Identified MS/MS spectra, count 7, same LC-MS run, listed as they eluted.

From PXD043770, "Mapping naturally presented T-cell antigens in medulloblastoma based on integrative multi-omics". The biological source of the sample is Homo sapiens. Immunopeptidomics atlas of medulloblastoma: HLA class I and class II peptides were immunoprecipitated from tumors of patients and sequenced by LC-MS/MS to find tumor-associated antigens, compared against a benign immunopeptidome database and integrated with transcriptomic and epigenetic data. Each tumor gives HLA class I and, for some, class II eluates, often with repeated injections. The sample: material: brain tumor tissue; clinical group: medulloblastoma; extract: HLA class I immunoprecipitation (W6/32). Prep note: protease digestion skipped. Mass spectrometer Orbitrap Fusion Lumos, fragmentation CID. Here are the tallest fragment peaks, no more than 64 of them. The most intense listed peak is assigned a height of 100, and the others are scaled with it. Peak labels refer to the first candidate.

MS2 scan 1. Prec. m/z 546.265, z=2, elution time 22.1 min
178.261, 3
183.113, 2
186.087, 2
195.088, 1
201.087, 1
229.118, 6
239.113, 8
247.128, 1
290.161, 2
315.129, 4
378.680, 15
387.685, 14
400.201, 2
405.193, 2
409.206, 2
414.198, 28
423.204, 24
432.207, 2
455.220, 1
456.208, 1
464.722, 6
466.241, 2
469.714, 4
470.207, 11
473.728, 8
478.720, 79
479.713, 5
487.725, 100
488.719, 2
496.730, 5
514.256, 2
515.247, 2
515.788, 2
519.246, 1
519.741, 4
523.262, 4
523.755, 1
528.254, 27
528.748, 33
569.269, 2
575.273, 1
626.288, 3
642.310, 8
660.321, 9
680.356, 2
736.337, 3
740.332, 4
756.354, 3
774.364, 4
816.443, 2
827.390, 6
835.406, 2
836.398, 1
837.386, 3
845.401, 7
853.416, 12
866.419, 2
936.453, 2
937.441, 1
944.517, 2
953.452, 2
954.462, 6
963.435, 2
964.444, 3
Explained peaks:
247.128	y2 +EV
432.207	y4 +NA
569.269	y5 +H
626.288	y6 +G
740.332	y7 +N
853.416	y8 +I
954.462	y9 +T
239.113	b2 +HT
466.241	b4 +IN
523.262	b5 +G
660.321	b6 +H
774.364	b7 +N
387.685	b7^2
845.401	b8 +A
423.204	b8^2
487.725	b9^2 +E
229.118	y2-H2O
414.198	y4-H2O
835.406	y8-H2O
936.453	y9-H2O
937.441	y9-NH3
642.310	b6-H2O
756.354	b7-H2O
378.680	b7-H2O^2
827.390	b8-H2O
478.720	b9-H2O^2
186.087	NA internal
195.088	GH internal
201.087	AE internal
315.129	NAE internal
Suggested sequence: HTINGHNAEV
How sure: confident, 99%
Next best: none

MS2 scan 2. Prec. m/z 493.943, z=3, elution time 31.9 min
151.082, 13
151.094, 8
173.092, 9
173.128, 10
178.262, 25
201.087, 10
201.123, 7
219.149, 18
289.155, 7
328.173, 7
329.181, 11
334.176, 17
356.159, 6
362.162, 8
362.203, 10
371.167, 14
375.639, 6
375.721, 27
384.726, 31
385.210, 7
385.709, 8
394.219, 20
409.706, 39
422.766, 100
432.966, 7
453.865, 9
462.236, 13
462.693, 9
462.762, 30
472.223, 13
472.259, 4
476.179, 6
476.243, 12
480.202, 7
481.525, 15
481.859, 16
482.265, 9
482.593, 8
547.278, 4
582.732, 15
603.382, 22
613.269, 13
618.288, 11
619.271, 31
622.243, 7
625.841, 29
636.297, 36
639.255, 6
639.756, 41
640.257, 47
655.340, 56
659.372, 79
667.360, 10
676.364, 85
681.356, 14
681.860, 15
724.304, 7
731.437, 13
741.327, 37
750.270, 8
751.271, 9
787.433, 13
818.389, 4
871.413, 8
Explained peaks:
603.382	y5
731.437	y6 +Q
422.766	y7^2 +I
625.841	y10^2 +YQD
676.364	y11^2 +T
636.297	b5
667.360	b11^2
618.288	b5-H2O
619.271	b5-NH3
329.181	NTI internal
Suggested sequence: KTYQDIQNTIKK
How sure: probable, 95%
Next best: none

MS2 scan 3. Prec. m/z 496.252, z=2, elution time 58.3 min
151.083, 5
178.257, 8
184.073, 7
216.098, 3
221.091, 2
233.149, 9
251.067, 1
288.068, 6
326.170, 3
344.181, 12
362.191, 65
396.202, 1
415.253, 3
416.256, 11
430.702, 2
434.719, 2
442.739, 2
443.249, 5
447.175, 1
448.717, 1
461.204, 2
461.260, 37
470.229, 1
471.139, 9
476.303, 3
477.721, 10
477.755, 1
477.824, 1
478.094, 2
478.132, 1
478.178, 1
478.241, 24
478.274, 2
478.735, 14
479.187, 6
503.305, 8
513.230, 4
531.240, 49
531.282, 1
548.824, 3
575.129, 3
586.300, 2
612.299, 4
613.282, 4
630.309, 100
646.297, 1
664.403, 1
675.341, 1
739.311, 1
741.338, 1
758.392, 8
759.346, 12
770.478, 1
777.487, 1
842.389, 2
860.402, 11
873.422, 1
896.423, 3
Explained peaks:
233.149	y2 +TL
362.191	y3 +E
461.260	y4 +V
216.098	b2 +TN
531.240	b5 +SDI
630.309	b6 +V
759.346	b7 +E
860.402	b8 +T
344.181	y3-H2O
443.249	y4-H2O
758.392	y7-H2O
873.422	y8-NH3
513.230	b5-H2O
612.299	b6-H2O
613.282	b6-NH3
741.338	b7-H2O
842.389	b8-H2O
Suggested sequence: TNSDIVETL
How sure: probable, 95%
Next best: none

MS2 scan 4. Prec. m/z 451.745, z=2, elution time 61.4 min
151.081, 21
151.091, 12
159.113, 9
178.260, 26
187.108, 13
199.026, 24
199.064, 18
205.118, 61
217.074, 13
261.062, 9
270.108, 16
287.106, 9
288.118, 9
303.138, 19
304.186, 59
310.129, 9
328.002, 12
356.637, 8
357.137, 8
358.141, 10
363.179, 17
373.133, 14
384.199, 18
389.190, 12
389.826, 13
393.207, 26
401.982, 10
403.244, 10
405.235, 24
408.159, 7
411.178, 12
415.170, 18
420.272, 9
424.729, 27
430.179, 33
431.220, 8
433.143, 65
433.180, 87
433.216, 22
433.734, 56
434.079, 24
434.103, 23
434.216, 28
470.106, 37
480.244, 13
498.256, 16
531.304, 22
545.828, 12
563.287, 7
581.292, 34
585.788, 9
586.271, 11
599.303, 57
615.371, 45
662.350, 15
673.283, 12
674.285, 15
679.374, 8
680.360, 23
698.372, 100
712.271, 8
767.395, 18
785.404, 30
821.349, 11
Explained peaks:
205.118	y2 +SV
304.186	y3 +V
405.235	y4 +T
615.371	y6 +PL
288.118	b3 +EAS
498.256	b5 +PL
599.303	b6 +T
698.372	b7 +V
785.404	b8 +S
187.108	y2-H2O
270.108	b3-H2O
480.244	b5-H2O
581.292	b6-H2O
680.360	b7-H2O
767.395	b8-H2O
Suggested sequence: EASPLTVSV
How sure: confident, 99%
Next best: none

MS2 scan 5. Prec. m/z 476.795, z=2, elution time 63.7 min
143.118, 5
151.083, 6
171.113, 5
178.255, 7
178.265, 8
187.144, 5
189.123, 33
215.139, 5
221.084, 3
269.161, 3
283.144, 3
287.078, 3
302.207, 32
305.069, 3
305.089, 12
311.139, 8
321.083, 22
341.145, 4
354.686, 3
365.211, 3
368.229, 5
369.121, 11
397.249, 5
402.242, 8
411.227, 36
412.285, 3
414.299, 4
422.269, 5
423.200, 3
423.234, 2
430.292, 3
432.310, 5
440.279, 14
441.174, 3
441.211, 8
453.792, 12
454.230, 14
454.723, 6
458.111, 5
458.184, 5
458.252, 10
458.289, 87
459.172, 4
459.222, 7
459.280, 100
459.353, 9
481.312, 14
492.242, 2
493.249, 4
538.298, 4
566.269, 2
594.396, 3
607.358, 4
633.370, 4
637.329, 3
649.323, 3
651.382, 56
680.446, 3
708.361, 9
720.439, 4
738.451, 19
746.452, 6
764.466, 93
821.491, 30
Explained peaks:
189.123	y2 +GL
302.207	y3 +I
738.451	y7
215.139	b2 +TI
538.298	b5 +SHV
651.382	b6 +I
764.466	b7 +I
821.491	b8 +G
171.113	y2-H2O
720.439	y7-H2O
633.370	b6-H2O
746.452	b7-H2O
402.242	b8-H2O^2
187.144	a2
Suggested sequence: TISHVIIGL
How sure: confident, 99%
Next best: none

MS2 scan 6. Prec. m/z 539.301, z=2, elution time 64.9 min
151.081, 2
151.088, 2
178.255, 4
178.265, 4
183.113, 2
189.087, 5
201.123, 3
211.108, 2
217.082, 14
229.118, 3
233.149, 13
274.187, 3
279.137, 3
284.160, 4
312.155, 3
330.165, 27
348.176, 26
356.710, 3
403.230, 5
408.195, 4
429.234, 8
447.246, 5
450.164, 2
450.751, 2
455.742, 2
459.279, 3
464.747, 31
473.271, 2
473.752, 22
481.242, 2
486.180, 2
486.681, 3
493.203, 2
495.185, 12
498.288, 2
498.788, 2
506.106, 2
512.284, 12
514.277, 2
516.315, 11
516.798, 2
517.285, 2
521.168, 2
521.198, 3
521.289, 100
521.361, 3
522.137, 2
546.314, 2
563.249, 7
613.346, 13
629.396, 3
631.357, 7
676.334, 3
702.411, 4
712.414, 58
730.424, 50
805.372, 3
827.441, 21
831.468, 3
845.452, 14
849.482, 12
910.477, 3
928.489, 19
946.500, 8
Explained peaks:
233.149	y2 +TL
348.176	y3 +D
447.246	y4 +V
546.314	y5 +V
702.411	y6 +R
849.482	y7 +F
229.118	b2 +EV
631.357	b5 +FRV
730.424	b6 +V
845.452	b7 +D
946.500	b8 +T
473.752	b8^2
330.165	y3-H2O
429.234	y4-H2O
831.468	y7-H2O
211.108	b2-H2O
514.277	b4-H2O
613.346	b5-H2O
712.414	b6-H2O
356.710	b6-H2O^2
827.441	b7-H2O
928.489	b8-H2O
464.747	b8-H2O^2
201.123	a2
189.087	DT-CO internal
217.082	DT internal
Suggested sequence: EVFRVVDTL
How sure: confident, 99%
Next best: none

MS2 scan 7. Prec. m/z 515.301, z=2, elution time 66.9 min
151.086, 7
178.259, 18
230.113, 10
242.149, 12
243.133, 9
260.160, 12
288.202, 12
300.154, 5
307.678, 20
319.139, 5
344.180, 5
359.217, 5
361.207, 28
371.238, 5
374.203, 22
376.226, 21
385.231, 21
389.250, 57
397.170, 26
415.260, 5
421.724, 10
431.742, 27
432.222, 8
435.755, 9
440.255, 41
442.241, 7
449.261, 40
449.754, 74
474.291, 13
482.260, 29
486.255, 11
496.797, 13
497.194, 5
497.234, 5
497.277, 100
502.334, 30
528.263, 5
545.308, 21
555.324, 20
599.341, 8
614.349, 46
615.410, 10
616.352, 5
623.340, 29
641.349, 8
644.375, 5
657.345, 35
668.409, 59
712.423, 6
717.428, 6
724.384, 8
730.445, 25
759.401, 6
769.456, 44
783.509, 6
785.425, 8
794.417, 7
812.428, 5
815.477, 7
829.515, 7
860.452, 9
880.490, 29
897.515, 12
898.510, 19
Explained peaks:
288.202	y2 +RL
389.250	y3 +T
502.334	y4 +I
730.445	y6 +DL
829.515	y7 +V
415.260	y7^2
300.154	b3 +EAV
528.263	b5 +DL
641.349	b6 +I
449.754	b8^2 +TR
371.238	y3-H2O
397.170	b4-H2O
623.340	b6-H2O
724.384	b7-H2O
880.490	b8-H2O
Suggested sequence: EAVDLITRL
How sure: confident, 99%
Next best: none
Probable co-eluting peptide: GLTDVILYH, 2+, precursor 515.78. Ions: y2 319.139, y3 432.222, b5 486.255, y4 545.308, b6 599.341, y5 644.375, b7 712.423, y6 759.401, y7 860.452